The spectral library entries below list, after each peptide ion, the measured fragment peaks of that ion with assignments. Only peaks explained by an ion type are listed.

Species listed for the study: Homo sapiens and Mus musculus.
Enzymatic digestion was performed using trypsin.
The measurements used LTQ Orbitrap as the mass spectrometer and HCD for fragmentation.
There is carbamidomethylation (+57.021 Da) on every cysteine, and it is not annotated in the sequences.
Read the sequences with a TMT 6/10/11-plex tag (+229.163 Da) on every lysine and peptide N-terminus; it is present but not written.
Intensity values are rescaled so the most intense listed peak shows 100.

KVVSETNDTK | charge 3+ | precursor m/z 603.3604
230.170 100 cleaved tag
294.217 30 b1++
298.140 13 int VSE-H2O
316.150 9 int VSE
343.751 36 b2++
376.276 49 y1+
393.286 30 b3++
427.797 3 b4-H2O++
436.802 22 b4++
459.313 3 y2-H2O+
477.323 63 y2+
501.323 33 b5++
542.842 4 b6-H2O++
551.846 11 b6++
559.432 4 a1+
587.427 21 b1+
592.349 19 y3+
597.358 11 parent-H2O+++
597.687 14 parent-NH3+++
608.868 8 b7++
657.375 4 b8-H2O++
658.501 5 a2+
666.381 33 b8++
686.495 14 b2+
689.366 4 y4-NH3+
706.392 17 y4+
716.905 4 b9++
785.563 10 b3+
807.440 22 y5+
872.595 7 b4+
918.473 4 y6-H2O+
936.481 8 y6+
973.641 5 a5+
1001.638 8 b5+
1005.503 3 y7-H2O+
1023.513 25 y7+
1122.582 11 y8+
1221.649 8 y9+
1331.752 10 b8+
Match probability: 99%

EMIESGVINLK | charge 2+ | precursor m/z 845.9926
230.170 100 cleaved tag
331.217 14 a1+
359.212 37 b1+
376.276 45 y1+
462.258 9 a2+
489.359 10 y2+
490.252 38 b2+
575.342 7 a3+
603.336 18 b3+
603.402 14 y3+
704.383 4 a4+
716.486 10 y4+
732.379 17 b4+
819.408 8 b5+
848.438 3 a6+
858.421 5 b6-H2O+
872.577 5 y6+
876.432 27 b6+
947.508 9 a7+
959.606 7 y7+
975.500 20 b7+
1088.581 7 b8+
1088.650 5 y8+
1202.626 8 b9+
Match probability: 99%

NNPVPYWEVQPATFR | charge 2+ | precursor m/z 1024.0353
120.081 3 Imm-F
136.076 3 Imm-Y
158.092 7 y1-NH3+
159.092 13 Imm-W
169.097 6 int PA
169.133 6 int PV-CO
175.119 29 y1+
197.128 4 int PV
212.103 3 int NP
221.128 7 int TF-CO
228.134 3 int VQ
230.170 47 cleaved tag
233.128 17 int PY-CO
249.123 7 int TF
252.134 7 int PAT-H2O
261.123 25 int PY
270.145 10 int PAT
305.161 7 y2-NH3+
311.171 3 int NPV
316.129 14 int WE
316.219 14 a1+
322.187 6 y2+
344.214 49 b1+
350.150 5 int YW
406.208 5 y3-NH3+
415.197 6 int WEV
423.235 4 y3+
430.263 43 a2+
441.231 11 b2-NH3+
447.203 16 int PYW
458.258 100 b2+
479.193 5 int YWE
527.315 6 a3+
538.283 6 b3-NH3+
555.310 55 b3+
574.299 16 y5-NH3+
576.245 39 int PYWE
591.325 23 y5+
626.384 36 a4+
637.353 8 b4-NH3+
654.379 42 b4+
675.313 14 int PYWEV
702.357 5 y6-NH3+
719.383 7 y6+
803.371 7 int PYWEVQ
818.451 17 y7+
886.498 4 a6+
914.495 7 b6+
947.494 6 y8+
948.497 6 y8+ iso1
1133.573 6 y9+
1229.617 4 b8+
1230.618 5 b8+ iso1
1296.636 4 y10+
1376.675 4 y11-NH3+
1393.688 30 y11+
1589.807 6 y13+
Match probability: 99%

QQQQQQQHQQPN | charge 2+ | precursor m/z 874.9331
110.071 100 Imm-H
133.060 15 y1+
230.113 63 y2+
230.170 40 cleaved tag
330.234 10 a1+
340.161 20 y3-H2O+
358.229 46 b1+
385.183 12 int QQQ
394.183 21 int QQH
486.287 65 b2+
614.344 51 b3+
632.323 12 b8++
632.823 16 b8++ iso1
714.407 18 a4+
742.402 61 b4+
842.468 21 a5+
870.461 55 b5+
998.520 44 b6+
1126.576 39 b7+
Match probability: 99%

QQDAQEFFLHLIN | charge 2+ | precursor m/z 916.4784
110.071 100 Imm-H
120.081 61 Imm-F
133.061 2 y1+
199.180 6 int LI-CO
200.102 4 int AQ
223.155 26 int LH-CO
227.175 2 int LI
230.170 23 cleaved tag
249.123 2 int EF-CO
251.150 35 int LH
258.108 7 int QE
277.118 2 int EF
315.130 2 int QDA
329.145 2 int AQE
330.234 6 a1+
358.228 15 b1+
364.234 12 int LHL
398.218 4 int FLH
458.292 2 a2+
479.261 2 y4-NH3+
486.287 11 b2+
496.287 3 y4+
584.287 2 b3-NH3+
601.313 50 b3+
644.356 2 a4+
672.351 33 b4+
737.870 3 y12++
772.416 13 a5+
800.408 38 b5+
901.458 19 a6+
911.440 2 b6-H2O+
912.429 4 b6-NH3+
929.451 88 b6+
1048.525 13 a7+
1049.527 13 a7+ iso1
1058.510 2 b7-H2O+
1059.498 3 b7-NH3+
1060.495 3 b7-NH3+ iso1
1076.519 55 b7+
1077.522 67 b7+ iso1
1195.592 11 a8+
1206.569 3 b8-NH3+
1223.587 37 b8+
1308.674 3 a9+
1319.650 2 b9-NH3+
1320.643 2 b9-NH3+ iso1
1336.670 15 b9+
Match probability: 99%

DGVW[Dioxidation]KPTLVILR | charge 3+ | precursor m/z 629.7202
158.092 16 y1-NH3+
175.119 100 y1+
230.170 87 cleaved tag
271.176 14 y2-NH3+
288.203 8 y2+
345.197 23 b1+
401.287 6 y3+
402.218 8 b2+
473.292 8 a3+
501.286 10 b3+
538.810 27 b5++
637.860 27 b7++
638.361 28 b7++ iso1
685.422 13 y9-NH3++
694.402 37 b8++
694.903 50 b8++ iso1
743.936 22 b9++
771.980 12 y11++
811.538 30 y7+
Match probability: 90%